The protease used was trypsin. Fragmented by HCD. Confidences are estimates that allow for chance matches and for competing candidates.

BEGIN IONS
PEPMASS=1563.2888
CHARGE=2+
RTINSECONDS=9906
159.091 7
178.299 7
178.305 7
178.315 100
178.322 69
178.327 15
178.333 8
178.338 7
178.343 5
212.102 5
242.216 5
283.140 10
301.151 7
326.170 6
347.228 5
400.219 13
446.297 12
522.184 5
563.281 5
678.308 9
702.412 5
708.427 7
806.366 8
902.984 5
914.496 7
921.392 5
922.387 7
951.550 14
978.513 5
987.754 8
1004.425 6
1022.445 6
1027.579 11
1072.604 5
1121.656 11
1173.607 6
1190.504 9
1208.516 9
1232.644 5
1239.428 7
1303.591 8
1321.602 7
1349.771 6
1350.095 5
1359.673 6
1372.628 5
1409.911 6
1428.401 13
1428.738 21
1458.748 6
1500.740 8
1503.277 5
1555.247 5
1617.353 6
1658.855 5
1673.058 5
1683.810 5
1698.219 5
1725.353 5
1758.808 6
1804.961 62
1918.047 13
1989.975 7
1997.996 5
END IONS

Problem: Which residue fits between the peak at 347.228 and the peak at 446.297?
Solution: Between the peaks lies a gap of 99.069, matching valine (V), for which the residue mass is 99.068.

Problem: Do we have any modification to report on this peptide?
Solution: No, there is none to report.

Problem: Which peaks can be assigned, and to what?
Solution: y3+ +SIK 347.228, y4+ +V 446.297, y6+ +YV 708.427, y8+ +KD 951.550, y10+ +AV 1121.656, y12+ +LD 1349.771, y16+ 1804.961, y16++ 902.984, y17+ +L 1918.047, b3+ +ATQ 301.151, b4+ +V 400.219, b5+ +Y 563.281, b6+ +D 678.308, b7+ +Q 806.366, b8+ +D 921.392, b9+ +T 1022.445, b10+ +W 1208.516, b11+ +L 1321.602, b3-H2O+ 283.140, b9-H2O+ 1004.425, b10-H2O+ 1190.504, b11-H2O+ 1303.591, b15-H2O+ 1758.808, internal-YDQD 522.184, W immonium 159.091

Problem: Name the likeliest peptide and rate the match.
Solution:
1. ATQVYDQDTWLPQETLDAVKDYVVSIK 99%